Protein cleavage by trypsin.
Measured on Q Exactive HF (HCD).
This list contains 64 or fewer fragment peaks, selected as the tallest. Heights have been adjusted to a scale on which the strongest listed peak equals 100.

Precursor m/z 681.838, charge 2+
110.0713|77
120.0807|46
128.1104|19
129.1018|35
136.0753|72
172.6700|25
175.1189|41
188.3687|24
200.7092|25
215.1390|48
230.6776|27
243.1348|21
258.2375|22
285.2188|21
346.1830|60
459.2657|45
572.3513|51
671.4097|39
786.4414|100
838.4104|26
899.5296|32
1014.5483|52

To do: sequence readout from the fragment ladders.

Given a precursor m/z of 681.838 and a charge of 2+, the neutral mass equals 1361.661 Da.

y series (read from the C-terminus; start 19.018, water plus a proton):
y1 175.1189: +156.1011 = R
y(n) 346.1830: +171.0641 = a gap that fits G + N (order open)
y(n) 459.2657: +113.0827 = L/I
y(n) 572.3513: +113.0856 = L/I
y(n) 671.4097: +99.0584 = V
y(n) 786.4414: +115.0317 = D
y(n) 899.5296: +113.0882 = L/I
y(n) 1014.5483: +115.0187 = D
Subtracting the last y ion from MH+: 348.12 = a gap of unknown composition

So far the sequence reads {348.12}DLDVLL{171.0641}R, with masses in place of the unread parts. L is written for L/I.

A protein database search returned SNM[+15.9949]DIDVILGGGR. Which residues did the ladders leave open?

348.12 = SNM[+15.9949] (calculated 348.110)
171.0641 = GGG (calculated 171.064)
The peptide's calculated mass is 1361.661 Da.

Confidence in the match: 99%
Explained peaks: y1 at 175.1189, y4 at 346.1830, y5 at 459.2657, y6 at 572.3513, y7 at 671.4097, y8 at 786.4414, y9 at 899.5296, y10 at 1014.5483